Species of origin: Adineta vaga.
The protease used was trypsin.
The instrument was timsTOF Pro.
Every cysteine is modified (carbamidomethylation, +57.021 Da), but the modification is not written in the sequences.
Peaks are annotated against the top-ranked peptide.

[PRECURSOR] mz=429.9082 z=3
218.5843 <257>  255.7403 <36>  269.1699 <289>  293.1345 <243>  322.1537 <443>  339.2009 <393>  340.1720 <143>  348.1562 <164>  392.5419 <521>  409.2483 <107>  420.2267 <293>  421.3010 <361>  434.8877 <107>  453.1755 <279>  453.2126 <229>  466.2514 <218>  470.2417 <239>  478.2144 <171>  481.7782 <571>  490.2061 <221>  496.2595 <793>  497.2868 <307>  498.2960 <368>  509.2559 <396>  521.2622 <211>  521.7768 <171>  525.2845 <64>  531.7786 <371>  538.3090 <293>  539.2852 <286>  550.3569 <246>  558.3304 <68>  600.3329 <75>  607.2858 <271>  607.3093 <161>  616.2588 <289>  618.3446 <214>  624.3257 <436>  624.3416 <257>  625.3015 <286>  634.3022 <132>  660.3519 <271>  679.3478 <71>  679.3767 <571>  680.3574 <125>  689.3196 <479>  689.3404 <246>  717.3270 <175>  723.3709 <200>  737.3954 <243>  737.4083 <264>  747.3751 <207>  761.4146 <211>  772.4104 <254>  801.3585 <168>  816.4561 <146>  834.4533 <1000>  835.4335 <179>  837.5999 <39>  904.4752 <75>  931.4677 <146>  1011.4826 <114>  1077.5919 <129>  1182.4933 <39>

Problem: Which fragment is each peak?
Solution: 496.2595 is y3 +WYK | 624.3257 is y4 +Q | 737.3954 is y5 +I | 834.4533 is y6 +P | 481.7782 is y7 2+ +K | 1077.5919 is y8 +D | 539.2852 is y8 2+ | 607.2858 is y4-NH3 | 339.2009 is internal PIQ | 525.2845 is internal PIQW | 679.3767 is internal PDKPIQ

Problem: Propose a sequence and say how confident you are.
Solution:
#1 LPDKPIQWYK: 0.99

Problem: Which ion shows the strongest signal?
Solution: What appears at m/z 834.4533 is y6, namely the last 6 residues (PIQWYK), charge 1+.

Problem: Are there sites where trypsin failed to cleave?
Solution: The peptide contains none.